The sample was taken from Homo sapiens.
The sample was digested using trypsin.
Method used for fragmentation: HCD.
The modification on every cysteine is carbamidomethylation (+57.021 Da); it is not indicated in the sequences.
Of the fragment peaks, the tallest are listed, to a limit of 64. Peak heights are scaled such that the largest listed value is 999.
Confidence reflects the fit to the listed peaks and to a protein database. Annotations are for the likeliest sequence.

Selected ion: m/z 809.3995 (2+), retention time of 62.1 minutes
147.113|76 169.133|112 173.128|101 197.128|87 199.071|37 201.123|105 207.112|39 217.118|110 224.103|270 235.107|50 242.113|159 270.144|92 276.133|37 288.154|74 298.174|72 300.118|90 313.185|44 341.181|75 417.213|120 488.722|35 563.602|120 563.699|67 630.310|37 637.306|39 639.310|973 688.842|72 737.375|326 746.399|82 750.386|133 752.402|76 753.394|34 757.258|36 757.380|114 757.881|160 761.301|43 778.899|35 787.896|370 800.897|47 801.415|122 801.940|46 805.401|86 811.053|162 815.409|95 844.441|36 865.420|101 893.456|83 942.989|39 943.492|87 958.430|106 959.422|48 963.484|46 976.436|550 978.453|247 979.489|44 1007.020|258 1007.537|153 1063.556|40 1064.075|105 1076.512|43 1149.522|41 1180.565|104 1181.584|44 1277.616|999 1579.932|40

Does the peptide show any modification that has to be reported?
Yes, specifically carbamylation on the N-terminus.

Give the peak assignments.
| m/z | ion |
|---|---|
| 147.113 | y_1 |
| 637.306 | y_5 |
| 750.386 | y_6 |
| 865.420 | y_7 |
| 1180.565 | y_10 |
| 1277.616 | y_11 |
| 639.310 | y_11²⁺ |
| 688.842 | y_12²⁺ |
| 737.375 | y_13²⁺ |
| 242.113 | b_2 |
| 341.181 | b_3 |
| 1076.512 | y_9-NH3 |
| 630.310 | y_11-H2O²⁺ |
| 224.103 | b_2-H2O |
| 963.484 | b_9-H2O |
| 313.185 | a_3 |
| 169.133 | internal PV-CO |
| 173.128 | internal IS-CO |
| 197.128 | internal PV |
| 201.123 | internal IS |
| 300.118 | internal PSD |

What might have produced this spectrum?
(carb)-TPVPSDIDISRSCK (very strong)

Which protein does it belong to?
C-1-tetrahydrofolate synthase, cytoplasmic (MTHFD1, P11586), residues 314 to 327.

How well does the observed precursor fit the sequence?
The deviation from the calculated m/z of 809.3987 is +1.0 ppm.

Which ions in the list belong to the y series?
y1, y5, y6, y7, y10, y11, y12 and y13.